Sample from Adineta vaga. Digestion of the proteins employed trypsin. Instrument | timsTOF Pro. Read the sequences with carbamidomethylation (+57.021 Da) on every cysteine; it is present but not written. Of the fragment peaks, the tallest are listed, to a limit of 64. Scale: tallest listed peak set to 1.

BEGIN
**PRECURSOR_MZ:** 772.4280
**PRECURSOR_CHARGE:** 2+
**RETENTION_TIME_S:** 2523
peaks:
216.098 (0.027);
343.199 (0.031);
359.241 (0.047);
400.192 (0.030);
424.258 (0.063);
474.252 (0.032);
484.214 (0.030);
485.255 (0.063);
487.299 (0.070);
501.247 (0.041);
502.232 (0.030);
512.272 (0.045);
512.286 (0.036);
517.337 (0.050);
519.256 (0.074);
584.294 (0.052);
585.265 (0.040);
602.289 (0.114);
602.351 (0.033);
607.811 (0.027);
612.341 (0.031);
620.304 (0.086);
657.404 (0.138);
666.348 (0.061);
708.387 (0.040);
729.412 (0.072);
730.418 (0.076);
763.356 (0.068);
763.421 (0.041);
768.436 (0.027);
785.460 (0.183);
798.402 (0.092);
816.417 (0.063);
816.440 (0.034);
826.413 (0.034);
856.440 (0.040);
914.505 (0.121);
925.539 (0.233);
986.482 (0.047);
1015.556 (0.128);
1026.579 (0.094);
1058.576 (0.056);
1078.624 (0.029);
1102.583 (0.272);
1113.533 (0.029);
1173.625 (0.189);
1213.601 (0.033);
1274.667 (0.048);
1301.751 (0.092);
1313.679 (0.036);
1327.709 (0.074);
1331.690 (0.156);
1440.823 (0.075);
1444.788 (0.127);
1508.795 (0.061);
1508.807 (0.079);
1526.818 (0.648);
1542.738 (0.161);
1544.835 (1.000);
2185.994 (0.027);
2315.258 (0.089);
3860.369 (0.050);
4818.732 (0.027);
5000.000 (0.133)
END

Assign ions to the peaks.
359.241 → y3
487.299 → y4
657.404 → y6
785.460 → y7
914.505 → y8
1015.556 → y9
1102.583 → y10
1173.625 → y11
1274.667 → y12
1331.690 → y13
666.348 → y13++
1444.788 → y14
768.436 → y7-NH3
1313.679 → y13-H2O
424.258 → b5-H2O
612.341 → b7-H2O
763.421 → prec-H2O++
343.199 → internal IGTA

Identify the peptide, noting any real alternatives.
VIGTASTEQGLQAIR [near certain, 99%]